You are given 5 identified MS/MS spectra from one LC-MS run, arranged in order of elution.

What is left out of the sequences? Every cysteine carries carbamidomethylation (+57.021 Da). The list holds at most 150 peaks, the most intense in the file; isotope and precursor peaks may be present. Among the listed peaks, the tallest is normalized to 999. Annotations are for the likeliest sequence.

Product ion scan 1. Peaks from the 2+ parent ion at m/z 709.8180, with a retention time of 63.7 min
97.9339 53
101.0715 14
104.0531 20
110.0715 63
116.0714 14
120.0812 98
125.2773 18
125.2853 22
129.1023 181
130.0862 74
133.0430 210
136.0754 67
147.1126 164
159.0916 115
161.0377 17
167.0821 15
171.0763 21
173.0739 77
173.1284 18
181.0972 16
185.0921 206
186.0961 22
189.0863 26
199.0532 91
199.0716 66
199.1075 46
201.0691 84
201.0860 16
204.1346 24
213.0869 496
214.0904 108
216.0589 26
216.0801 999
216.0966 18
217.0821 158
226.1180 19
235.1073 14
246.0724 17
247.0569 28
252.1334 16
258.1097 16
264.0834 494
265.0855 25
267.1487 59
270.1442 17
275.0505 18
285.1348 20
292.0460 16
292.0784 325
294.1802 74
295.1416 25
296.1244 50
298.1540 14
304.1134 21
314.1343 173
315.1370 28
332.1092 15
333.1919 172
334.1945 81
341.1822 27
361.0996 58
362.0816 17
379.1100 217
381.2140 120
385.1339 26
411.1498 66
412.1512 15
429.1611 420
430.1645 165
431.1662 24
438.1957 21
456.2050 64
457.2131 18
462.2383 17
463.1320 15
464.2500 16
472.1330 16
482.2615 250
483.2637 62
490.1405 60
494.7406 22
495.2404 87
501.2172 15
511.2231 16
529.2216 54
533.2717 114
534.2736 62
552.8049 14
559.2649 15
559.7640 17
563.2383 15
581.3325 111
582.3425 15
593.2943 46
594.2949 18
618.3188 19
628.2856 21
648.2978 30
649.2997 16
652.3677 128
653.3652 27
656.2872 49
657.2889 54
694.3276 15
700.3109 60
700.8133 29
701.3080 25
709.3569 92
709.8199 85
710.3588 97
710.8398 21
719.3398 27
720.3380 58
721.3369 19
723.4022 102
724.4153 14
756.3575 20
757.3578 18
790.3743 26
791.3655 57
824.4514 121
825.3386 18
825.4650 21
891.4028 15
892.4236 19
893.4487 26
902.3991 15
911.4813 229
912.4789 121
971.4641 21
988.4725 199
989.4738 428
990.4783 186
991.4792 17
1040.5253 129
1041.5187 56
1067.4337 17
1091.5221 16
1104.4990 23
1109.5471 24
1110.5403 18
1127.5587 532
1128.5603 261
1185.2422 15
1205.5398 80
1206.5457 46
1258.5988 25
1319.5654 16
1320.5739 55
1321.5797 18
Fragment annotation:
147.1126	y1
294.1802	y2
381.2140	y3
482.2615	y4
581.3325	y5
652.3677	y6
723.4022	y7
824.4514	y8
911.4813	y9
1040.5253	y10
1127.5587	y11
1258.5988	y12
292.0784	b2
379.1100	b3
129.1023	y1-H2O
130.0862	y1-NH3
464.2500	y4-H2O
1109.5471	y11-H2O
361.0996	b3-H2O
490.1405	b4-H2O
133.0430	a1
264.0834	a2
709.8199	p++
304.1134	int. SES
104.0531	imm M
120.0812	imm F
265.0855	a2 M+1
483.2637	y4 M+1
653.3652	y6 M+1
912.4789	y9 M+1
1128.5603	y11 M+1
ID: CMSESTAAVTSFK
Reliability: 99%
Elemental formula: C58H95N15O22S2
Precursor mass error: -0.2 ppm
Intensity explained: 38%

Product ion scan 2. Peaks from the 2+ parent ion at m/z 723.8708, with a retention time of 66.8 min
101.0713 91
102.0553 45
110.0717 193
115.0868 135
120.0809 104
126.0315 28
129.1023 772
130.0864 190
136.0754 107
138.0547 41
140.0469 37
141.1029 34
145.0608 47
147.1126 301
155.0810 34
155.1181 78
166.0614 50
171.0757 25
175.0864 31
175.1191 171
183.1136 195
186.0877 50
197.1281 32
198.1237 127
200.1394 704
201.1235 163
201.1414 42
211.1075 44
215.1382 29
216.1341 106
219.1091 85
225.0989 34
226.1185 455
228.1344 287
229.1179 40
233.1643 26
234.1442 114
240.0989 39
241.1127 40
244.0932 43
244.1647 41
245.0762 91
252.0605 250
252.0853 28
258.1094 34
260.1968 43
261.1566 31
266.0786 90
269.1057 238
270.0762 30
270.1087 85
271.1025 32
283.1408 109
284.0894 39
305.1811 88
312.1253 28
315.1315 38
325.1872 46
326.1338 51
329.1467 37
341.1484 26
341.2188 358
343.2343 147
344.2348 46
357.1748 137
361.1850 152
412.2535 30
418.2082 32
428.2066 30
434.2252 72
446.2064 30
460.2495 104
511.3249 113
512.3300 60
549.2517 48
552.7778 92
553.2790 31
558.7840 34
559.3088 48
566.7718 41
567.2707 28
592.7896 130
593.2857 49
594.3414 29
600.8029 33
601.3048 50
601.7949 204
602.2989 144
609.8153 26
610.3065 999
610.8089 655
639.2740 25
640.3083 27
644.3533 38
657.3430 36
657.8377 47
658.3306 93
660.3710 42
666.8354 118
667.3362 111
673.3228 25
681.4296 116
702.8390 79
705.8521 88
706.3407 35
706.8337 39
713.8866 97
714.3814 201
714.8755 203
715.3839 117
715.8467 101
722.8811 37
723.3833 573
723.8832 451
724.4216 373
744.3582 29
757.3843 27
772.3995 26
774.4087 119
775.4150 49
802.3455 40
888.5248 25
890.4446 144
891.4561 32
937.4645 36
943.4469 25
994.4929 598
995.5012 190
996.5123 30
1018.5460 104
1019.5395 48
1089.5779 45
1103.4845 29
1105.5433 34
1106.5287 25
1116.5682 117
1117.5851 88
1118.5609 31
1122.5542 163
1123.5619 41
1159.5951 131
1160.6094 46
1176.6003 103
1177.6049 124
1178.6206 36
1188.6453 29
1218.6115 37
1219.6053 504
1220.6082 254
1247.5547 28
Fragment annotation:
175.1191	y1
361.1850	y3
460.2495	y4
660.3710	y6
774.4087	y7
937.4645	y8
994.4929	y9
1122.5542	y10
1219.6053	y11
610.3065	y11++
228.1344	b2
325.1872	b3
673.3228	b6
757.3843	y7-NH3
552.7778	y10-H2O++
601.3048	y11-H2O++
601.7949	y11-NH3++
657.8377	y12-H2O++
658.3306	y12-NH3++
211.1075	b2-NH3
200.1394	a2
283.1408	int. PQG
446.2064	int. PQGY
101.0713	imm Q
102.0553	imm E
136.0754	imm Y
201.1414	a2 M+1
553.2790	y10-H2O++ M+1
602.2989	y11-NH3++ M+1
610.8089	y11++ M+1
775.4150	y7 M+1
995.5012	y9 M+1
996.5123	y9 M+2
1123.5619	y10 M+1
1220.6082	y11 M+1
ID: NLPQGYNTVVGER
Reliability: 99%
Elemental formula: C62H99N19O21
Precursor mass error: +0.5 ppm
Intensity explained: 37%

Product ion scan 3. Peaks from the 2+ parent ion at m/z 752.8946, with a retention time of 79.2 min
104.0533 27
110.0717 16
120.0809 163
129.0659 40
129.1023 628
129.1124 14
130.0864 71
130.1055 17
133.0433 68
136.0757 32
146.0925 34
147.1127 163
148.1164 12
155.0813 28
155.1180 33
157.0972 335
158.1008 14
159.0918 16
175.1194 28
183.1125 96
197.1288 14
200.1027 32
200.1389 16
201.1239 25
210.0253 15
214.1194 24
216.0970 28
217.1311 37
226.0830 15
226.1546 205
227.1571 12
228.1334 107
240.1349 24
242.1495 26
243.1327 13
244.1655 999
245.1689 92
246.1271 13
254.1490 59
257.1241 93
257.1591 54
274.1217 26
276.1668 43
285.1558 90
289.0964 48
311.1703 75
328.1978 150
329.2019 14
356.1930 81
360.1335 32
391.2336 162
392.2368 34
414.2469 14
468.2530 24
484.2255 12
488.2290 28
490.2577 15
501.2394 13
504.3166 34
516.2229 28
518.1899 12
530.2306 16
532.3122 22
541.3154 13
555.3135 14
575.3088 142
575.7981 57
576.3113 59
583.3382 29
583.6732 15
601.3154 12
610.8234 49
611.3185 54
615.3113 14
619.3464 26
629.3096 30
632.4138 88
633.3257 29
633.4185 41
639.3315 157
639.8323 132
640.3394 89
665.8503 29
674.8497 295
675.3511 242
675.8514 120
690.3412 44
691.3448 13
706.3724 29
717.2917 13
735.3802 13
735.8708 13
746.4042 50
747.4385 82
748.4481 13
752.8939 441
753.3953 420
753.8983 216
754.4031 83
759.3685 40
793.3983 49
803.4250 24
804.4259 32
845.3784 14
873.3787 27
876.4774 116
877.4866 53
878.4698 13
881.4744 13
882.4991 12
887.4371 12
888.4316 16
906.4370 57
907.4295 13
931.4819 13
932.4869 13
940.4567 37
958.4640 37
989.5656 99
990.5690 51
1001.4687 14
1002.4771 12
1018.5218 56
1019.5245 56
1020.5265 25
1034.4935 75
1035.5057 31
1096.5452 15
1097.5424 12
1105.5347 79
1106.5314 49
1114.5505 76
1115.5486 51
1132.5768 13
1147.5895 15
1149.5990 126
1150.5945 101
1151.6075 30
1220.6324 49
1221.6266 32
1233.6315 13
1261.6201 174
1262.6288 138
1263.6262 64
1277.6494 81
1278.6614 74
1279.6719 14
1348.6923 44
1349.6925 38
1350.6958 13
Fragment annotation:
147.1127	y1
244.1655	y2
391.2336	y3
504.3166	y4
632.4138	y5
747.4385	y6
876.4774	y7
989.5656	y8
1149.5990	y9
1220.6324	y10
610.8234	y10++
1277.6494	y11
639.3315	y11++
1348.6923	y12
674.8497	y12++
157.0972	b2
228.1334	b3
285.1558	b4
356.1930	b5
516.2229	b6
629.3096	b7
873.3787	b9
1001.4687	b10
501.2394	b10++
1114.5505	b11
1261.6201	b12
130.0864	y1-NH3
226.1546	y2-H2O
1132.5768	y9-NH3
665.8503	y12-H2O++
1096.5452	b11-H2O
129.1023	a2
200.1389	a3
257.1591	a4
328.1978	a5
488.2290	a6
601.3154	a7
845.3784	a9
1233.6315	a12
752.8939	p++
129.0659	int. AG
200.1027	int. AGA
243.1327	int. LE
246.1271	int. CL-CO
274.1217	int. CL
289.0964	int. GAC
360.1335	int. AGAC
518.1899	int. CLED
120.0809	imm F
133.0433	imm C(cam)
130.1055	a2 M+1
148.1164	y1 M+1
158.1008	b2 M+1
227.1571	y2-H2O M+1
245.1689	y2 M+1
329.2019	a5 M+1
392.2368	y3 M+1
633.4185	y5 M+1
639.8323	y11++ M+1
640.3394	y11++ M+2
675.3511	y12++ M+1
675.8514	y12++ M+2
748.4481	y6 M+1
753.3953	p++ M+1
753.8983	p++ M+2
754.4031	p++ M+3
877.4866	y7 M+1
990.5690	y8 M+1
1002.4771	b10 M+1
1097.5424	b11-H2O M+1
1115.5486	b11 M+1
1150.5945	y9 M+1
1151.6075	y9 M+2
1221.6266	y10 M+1
1262.6288	b12 M+1
1263.6262	b12 M+2
1278.6614	y11 M+1
1279.6719	y11 M+2
1349.6925	y12 M+1
1350.6958	y12 M+2
ID: GVAGACLEDKLFPK
Reliability: 99%
Elemental formula: C67H109N17O20S
Precursor mass error: -0.6 ppm
Intensity explained: 77%

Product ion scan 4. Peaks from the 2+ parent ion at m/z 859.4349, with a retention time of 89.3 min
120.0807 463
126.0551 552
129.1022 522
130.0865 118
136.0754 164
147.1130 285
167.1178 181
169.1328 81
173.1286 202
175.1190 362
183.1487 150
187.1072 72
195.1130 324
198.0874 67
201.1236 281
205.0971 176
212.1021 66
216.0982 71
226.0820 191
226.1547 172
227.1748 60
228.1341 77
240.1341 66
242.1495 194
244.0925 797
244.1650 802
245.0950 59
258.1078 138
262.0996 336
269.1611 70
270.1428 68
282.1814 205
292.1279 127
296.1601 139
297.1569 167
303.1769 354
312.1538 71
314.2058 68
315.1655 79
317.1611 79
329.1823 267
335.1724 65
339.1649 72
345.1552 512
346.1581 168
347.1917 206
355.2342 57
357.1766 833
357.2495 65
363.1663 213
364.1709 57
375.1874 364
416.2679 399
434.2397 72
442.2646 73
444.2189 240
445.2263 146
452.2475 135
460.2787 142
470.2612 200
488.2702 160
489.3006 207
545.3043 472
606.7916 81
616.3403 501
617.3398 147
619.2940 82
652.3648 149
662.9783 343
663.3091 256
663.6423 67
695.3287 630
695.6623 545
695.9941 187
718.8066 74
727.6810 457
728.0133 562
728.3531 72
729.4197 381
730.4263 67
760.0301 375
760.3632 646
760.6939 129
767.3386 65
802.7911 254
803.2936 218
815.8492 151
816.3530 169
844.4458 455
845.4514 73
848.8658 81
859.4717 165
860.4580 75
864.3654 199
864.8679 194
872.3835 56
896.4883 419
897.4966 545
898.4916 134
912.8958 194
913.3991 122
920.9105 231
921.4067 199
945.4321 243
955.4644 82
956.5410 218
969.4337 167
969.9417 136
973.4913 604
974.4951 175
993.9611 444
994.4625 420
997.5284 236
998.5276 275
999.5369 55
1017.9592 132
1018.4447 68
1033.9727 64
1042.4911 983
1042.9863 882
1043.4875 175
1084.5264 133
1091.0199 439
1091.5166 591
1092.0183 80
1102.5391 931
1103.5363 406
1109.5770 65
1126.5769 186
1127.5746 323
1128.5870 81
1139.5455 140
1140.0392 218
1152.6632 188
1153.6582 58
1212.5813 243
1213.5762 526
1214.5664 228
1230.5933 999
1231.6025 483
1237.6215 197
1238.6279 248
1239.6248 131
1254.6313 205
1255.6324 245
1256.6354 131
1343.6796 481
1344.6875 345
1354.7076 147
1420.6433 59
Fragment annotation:
175.1190	y1
303.1769	y2
545.3043	y4
729.4197	y6
844.4458	y7
973.4913	y8
1230.5933	y10
1343.6796	y11
262.0996	b3
375.1874	b4
488.2702	b5
1102.5391	b10
1212.5813	y10-H2O
1213.5762	y10-NH3
606.7916	y10-H2O++
244.0925	b3-H2O
357.1766	b4-H2O
470.2612	b5-H2O
728.3531	b7-NH3
1084.5264	b10-H2O
347.1917	a4
460.2787	a5
314.2058	int. SLL
355.2342	int. LLQ
442.2646	int. SLLQ
245.0950	b3-H2O M+1
730.4263	y6 M+1
845.4514	y7 M+1
974.4951	y8 M+1
1103.5363	b10 M+1
1231.6025	y10 M+1
1344.6875	y11 M+1
ID: SSSLLQEEDLAEIQR
Reliability: 99%
Elemental formula: C71H120N20O29
Precursor mass error: +1.3 ppm
Intensity explained: 29%

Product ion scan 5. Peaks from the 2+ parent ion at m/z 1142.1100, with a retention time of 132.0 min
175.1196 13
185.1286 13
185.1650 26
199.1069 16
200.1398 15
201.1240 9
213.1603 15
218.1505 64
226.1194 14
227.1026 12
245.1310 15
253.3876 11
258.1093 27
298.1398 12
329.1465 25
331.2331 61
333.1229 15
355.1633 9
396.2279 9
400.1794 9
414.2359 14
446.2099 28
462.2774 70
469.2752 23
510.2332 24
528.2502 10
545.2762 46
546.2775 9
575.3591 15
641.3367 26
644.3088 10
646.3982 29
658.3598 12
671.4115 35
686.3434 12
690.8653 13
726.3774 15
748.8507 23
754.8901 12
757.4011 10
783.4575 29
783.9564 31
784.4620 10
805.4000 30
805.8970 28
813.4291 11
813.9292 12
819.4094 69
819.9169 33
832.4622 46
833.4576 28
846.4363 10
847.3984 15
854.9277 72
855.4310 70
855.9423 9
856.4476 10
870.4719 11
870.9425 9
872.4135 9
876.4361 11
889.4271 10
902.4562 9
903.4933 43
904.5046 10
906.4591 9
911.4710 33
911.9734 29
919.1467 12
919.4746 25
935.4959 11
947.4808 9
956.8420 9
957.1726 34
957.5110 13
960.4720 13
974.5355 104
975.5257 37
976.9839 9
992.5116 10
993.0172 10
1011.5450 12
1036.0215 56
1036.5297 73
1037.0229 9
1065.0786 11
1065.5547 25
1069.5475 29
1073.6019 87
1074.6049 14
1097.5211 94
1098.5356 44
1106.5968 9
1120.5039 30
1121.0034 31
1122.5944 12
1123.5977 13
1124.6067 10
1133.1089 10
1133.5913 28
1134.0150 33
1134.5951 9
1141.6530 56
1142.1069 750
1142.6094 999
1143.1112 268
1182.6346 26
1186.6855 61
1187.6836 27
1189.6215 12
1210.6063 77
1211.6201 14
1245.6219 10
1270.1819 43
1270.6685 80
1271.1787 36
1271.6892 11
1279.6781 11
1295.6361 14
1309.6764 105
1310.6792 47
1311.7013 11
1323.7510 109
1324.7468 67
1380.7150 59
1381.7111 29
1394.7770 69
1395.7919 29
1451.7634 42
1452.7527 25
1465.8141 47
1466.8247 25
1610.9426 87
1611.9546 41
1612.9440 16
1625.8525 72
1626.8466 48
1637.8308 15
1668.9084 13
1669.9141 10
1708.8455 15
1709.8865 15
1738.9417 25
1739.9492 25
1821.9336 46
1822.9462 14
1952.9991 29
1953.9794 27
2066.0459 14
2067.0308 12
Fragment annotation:
218.1505	y2
331.2331	y3
462.2774	y4
575.3591	y5
646.3982	y6
832.4622	y8
903.4933	y9
974.5355	y10
1073.6019	y11
1186.6855	y12
1323.7510	y13
1394.7770	y14
1465.8141	y15
1625.8525	y16
813.4291	y16++
1738.9417	y17
935.4959	y18++
992.5116	y19++
1036.0215	y20++
213.1603	b2
414.2359	b4
545.2762	b5
658.3598	b6
889.4271	b8
960.4720	b9
1097.5211	b10
1210.6063	b11
1309.6764	b12
1380.7150	b13
690.8653	b13++
1451.7634	b14
726.3774	b14++
754.8901	b15++
1637.8308	b16
819.4094	b16++
1708.8455	b17
854.9277	b17++
1821.9336	b18
911.4710	b18++
1952.9991	b19
976.9839	b19++
2066.0459	b20
200.1398	y2-H2O
201.1240	y2-NH3
957.5110	y10-NH3
396.2279	b4-H2O
528.2502	b5-NH3
641.3367	b6-NH3
872.4135	b8-NH3
902.4562	b18-H2O++
185.1650	a2
1133.1089	p-H2O++
1133.5913	p-NH3++
1142.1069	p++
185.1286	int. AL
245.1310	int. ML
258.1093	int. AGE
329.1465	int. AAGE
333.1229	int. SNM
446.2099	int. ISNM
546.2775	b5 M+1
813.9292	y16++ M+1
819.9169	b16++ M+1
855.4310	b17++ M+1
904.5046	y9 M+1
911.9734	b18++ M+1
993.0172	y19++ M+1
1036.5297	y20++ M+1
1037.0229	y20++ M+2
1074.6049	y11 M+1
1142.6094	p++ M+1
1143.1112	p++ M+2
1187.6836	y12 M+1
1211.6201	b11 M+1
1310.6792	b12 M+1
1324.7468	y13 M+1
1381.7111	b13 M+1
1395.7919	y14 M+1
1466.8247	y15 M+1
1626.8466	y16 M+1
1739.9492	y17 M+1
1822.9462	b18 M+1
ID: VISNMLCAAHLVAAGEALMLAK
Reliability: 99%
Elemental formula: C99H171N27O28S3
Precursor mass error: +4.6 ppm
Intensity explained: 77%

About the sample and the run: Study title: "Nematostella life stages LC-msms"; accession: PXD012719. The biological source of the sample is Nematostella vectensis. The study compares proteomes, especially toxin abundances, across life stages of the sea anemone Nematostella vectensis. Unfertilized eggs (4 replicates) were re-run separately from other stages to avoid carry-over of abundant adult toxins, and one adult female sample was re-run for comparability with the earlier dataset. Eggs dejellied with cysteine; lysis in 8 M urea/ammonium bicarbonate, DTT/iodoacetamide, trypsin digestion, C18 StageTip desalting; nanoUHPLC 180-min gradient on 50 cm PepMap C18, Q Exactive Plus, data-dependent top-15 HCD. Protease used: trypsin. Tandem mass spectra were obtained by HCD.